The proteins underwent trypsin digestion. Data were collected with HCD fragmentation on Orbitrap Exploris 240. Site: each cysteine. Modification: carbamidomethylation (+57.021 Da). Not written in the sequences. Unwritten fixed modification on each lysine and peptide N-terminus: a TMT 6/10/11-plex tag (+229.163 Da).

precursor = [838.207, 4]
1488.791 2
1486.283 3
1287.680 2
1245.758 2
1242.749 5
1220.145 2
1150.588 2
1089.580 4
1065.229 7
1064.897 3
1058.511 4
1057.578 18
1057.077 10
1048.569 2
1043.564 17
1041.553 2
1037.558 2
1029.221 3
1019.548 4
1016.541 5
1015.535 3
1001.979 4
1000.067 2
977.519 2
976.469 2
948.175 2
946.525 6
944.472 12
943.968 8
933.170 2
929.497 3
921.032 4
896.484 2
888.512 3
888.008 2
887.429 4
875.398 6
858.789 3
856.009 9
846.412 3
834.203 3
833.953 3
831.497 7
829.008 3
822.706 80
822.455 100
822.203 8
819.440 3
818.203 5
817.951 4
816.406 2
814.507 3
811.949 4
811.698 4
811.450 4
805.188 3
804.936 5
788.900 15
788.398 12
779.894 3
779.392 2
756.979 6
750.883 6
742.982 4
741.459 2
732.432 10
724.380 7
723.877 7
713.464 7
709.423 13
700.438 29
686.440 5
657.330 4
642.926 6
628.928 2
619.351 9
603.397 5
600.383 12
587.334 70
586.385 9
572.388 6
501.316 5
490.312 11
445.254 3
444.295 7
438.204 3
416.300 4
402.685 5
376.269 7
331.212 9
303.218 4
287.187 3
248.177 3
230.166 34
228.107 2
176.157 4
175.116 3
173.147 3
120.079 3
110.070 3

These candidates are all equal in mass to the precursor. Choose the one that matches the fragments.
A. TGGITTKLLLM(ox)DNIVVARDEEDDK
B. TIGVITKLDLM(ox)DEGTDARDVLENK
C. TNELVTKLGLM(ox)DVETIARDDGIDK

B, i.e. TIGVITKLDLM(ox)DEGTDARDVLENK.

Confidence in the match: 0.99
Peak annotations: tag ion (230.166) | a1 (303.218) | b1 (331.212) | y1 (376.269) | a2 (416.300) | b2 (444.295) | y2 (490.312) | b3 (501.316) | a4 (572.388) | b7²⁺ (586.385) | y8²⁺ (587.334) | b4 (600.383) | y3 (619.351) | b8²⁺ (642.926) | b9²⁺ (700.438) | b5 (713.464) | y11²⁺ (723.877) | y11²⁺+i (724.380) | y4 (732.432) | b10²⁺ (756.979) | y12-H2O²⁺ (779.392) | y12-H2O²⁺+i (779.894) | y12²⁺ (788.398) | y12²⁺+i (788.900) | b6 (814.507) | prec-CH4SO⁴⁺ (822.203) | y5 (831.497) | prec-NH3⁴⁺ (833.953) | prec-NH3⁴⁺+i (834.203) | b12²⁺ (888.008) | b12²⁺+i (888.512) | y6-NH3 (929.497) | y6 (946.525)